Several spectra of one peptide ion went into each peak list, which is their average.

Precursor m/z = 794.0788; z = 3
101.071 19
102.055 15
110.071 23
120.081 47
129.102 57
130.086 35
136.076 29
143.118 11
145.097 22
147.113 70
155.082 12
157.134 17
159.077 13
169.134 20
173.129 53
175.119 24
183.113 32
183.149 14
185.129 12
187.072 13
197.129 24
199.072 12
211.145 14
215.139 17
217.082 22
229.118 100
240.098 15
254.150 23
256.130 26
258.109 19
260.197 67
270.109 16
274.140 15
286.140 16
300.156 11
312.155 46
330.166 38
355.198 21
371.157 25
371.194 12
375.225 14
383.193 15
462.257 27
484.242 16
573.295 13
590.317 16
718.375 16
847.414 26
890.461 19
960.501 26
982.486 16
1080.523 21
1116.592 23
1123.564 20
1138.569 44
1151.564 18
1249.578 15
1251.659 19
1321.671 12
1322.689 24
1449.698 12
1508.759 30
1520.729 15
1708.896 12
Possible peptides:
* LDTATVASLGEAIGVLEQQSDLK, carrying a sodium ion in place of a proton (+21.982 Da) at an undetermined site, probability 0.99
Protein: Fatty acid oxidation complex subunit alpha (fadB, P21177)
Annotation:
147.113 y1
260.197 y2
375.225 y3
462.257 y4
590.317 y5
718.375 y6
847.414 y7
960.501 y8
1116.592 y10
1508.759 y14
1708.896 y16
890.461 y17^2+
229.118 b2
330.166 b3
1080.523 b11
1151.564 b12
1321.671 b14
129.102 y1-H2O
130.086 y1-NH3
573.295 y5-NH3
312.155 b3-H2O
383.193 b4-H2O
484.242 b5-H2O
1123.564 a12
157.134 internal AI-CO
159.077 internal AS
185.129 internal AI
199.072 internal DT-H2O
217.082 internal DT
240.098 internal EQ-H2O
256.130 internal TAT-H2O
258.109 internal EQ
274.140 internal TAT
371.194 internal LEQ
101.071 imm. Q
102.055 imm. E

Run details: Sample origin: Escherichia coli. These are HCD spectra.